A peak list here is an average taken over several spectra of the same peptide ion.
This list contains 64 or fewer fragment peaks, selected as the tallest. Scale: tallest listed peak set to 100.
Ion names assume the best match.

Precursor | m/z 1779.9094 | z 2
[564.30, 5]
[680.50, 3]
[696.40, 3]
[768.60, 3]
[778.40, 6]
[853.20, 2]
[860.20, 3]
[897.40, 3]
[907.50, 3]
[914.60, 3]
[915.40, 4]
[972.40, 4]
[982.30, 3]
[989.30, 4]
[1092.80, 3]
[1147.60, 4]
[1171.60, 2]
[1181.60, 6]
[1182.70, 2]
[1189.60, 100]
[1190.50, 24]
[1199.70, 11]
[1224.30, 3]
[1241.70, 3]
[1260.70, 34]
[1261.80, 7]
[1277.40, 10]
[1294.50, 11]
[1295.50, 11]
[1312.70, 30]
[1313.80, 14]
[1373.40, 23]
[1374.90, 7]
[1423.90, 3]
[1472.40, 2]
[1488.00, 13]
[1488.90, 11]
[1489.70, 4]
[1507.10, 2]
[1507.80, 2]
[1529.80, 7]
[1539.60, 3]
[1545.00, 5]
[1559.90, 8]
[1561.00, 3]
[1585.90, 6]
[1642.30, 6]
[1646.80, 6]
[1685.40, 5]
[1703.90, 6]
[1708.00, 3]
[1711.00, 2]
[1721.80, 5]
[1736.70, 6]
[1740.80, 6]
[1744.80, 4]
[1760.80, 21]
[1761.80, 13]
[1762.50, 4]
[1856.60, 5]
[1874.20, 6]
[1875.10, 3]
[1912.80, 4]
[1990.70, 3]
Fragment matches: 564.30 y5, 778.40 y7 +TL, 1189.60 y11, 1260.70 y12 +A, 1559.90 y15 +ADL, 1646.80 y16 +S, 1703.90 y17 +G, 1760.80 y18 +G, 1488.00 y29(2+), 989.30 b10, 1199.70 b12 +PL, 1312.70 b13 +L, 696.40 b7-H2O, 914.60 b9-H2O, 915.40 b9-NH3, 972.40 b10-NH3, 1181.60 b12-H2O, 1294.50 b13-H2O, 1295.50 b13-NH3, 1190.50 y11+i, 1261.80 y12+i, 1313.80 b13+i, 1561.00 y15+i, 1761.80 y18+i
Peptide matches:
  ASQNAIEAFGPLLPEFLGGSADLAPSNLTLWSGSK (0.99)
PTMs: none | Chemical formula: C161H248N40O51 | Monoisotopic mass: 3557.8042 Da | Bonds covered: 12 of 34

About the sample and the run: Organism of origin: Escherichia coli. The method of fragmentation was CID. Expect fragment mass errors of up to 0.5 m/z.